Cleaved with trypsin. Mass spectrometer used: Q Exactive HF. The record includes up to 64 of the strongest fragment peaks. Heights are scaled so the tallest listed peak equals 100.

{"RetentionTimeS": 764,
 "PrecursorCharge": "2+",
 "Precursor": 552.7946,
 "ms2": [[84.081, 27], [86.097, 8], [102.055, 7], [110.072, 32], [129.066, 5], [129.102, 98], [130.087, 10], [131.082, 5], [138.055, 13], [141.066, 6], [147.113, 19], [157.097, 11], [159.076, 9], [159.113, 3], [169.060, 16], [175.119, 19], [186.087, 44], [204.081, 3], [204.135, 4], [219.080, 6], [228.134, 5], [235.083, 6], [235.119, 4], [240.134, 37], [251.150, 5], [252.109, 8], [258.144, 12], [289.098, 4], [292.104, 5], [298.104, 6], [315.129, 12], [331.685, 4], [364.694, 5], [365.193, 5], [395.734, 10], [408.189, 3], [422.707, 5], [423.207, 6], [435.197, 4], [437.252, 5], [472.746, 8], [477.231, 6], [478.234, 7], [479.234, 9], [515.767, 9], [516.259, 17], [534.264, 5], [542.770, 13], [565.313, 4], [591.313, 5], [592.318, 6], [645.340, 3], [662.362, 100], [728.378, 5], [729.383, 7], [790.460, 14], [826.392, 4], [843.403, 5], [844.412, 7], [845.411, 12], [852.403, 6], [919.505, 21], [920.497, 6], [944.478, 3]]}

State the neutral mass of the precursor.
Applying (m/z − 1.00728) × 2 yields 1103.575 Da.

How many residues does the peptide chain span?
Residues: 9.

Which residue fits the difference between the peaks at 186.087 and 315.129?
The gap amounts to 129.042; the matching residue is glutamate (E) at residue mass 129.043.

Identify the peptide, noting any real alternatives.
GQEKPQYVR, 99%

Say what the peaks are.
175.119 → y1
437.252 → y3
565.313 → y4
662.362 → y5
331.685 → y5^2
790.460 → y6
395.734 → y6^2
919.505 → y7
186.087 → b2
315.129 → b3
645.340 → y5-NH3
515.767 → y8-NH3^2
169.060 → b2-NH3
298.104 → b3-NH3
84.081 → immonium K-NH3
102.055 → immonium E

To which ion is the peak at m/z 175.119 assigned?
Ion y1 is the peak at m/z 175.119: the last residue (R), charge 1+.

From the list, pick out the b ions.
b2 and b3.